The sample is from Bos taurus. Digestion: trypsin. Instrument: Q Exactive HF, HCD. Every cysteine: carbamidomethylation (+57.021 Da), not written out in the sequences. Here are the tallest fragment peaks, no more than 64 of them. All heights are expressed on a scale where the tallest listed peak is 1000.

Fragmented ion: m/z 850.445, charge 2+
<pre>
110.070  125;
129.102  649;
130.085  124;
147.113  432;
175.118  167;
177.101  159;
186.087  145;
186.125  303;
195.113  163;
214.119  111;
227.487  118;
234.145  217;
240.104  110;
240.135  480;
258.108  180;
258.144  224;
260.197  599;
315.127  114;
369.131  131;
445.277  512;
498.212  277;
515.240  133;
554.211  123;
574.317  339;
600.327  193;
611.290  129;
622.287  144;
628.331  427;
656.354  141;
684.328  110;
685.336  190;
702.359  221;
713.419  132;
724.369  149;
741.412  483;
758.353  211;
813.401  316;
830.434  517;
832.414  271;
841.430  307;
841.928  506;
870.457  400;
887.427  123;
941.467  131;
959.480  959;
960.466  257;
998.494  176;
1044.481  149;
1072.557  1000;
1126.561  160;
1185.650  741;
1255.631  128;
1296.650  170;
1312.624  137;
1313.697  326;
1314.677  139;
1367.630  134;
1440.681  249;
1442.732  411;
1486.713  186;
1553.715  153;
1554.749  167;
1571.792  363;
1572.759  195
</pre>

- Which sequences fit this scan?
  #1 KEEQLLEQQEGQLK: 0.99

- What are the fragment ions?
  {"129.102": "y1-H2O", "130.085": "y1-NH3", "147.113": "y1", "186.087": "internal-GQ", "240.135": "b2-H2O", "258.108": "internal-EQ", "258.144": "b2", "260.197": "y2", "315.127": "internal-QEG", "445.277": "y4", "498.212": "b4-NH3", "515.240": "b4", "574.317": "y5", "628.331": "b5", "713.419": "a6", "741.412": "b6", "813.401": "y7-NH3", "830.434": "y7", "841.430": "precursor-H2O²⁺", "841.928": "precursor-NH3²⁺", "870.457": "b7", "941.467": "y8-H2O", "959.480": "y8", "1072.557": "y9", "1126.561": "b9", "1185.650": "y10", "1255.631": "b10", "1312.624": "b11", "1313.697": "y11", "1440.681": "b12", "1442.732": "y12", "1554.749": "y13-NH3", "1571.792": "y13"}

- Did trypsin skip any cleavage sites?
  After K1; 1 in total.

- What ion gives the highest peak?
  Ion y9 is the peak at m/z 1072.557: the last 9 residues (LEQQEGQLK), charge 1+.

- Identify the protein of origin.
  Involucrin (IVL, A0ABI0P6Q9), residues 370 to 383.

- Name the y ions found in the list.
  y1, y2, y4, y5, y7, y8, y9, y10, y11, y12 and y13.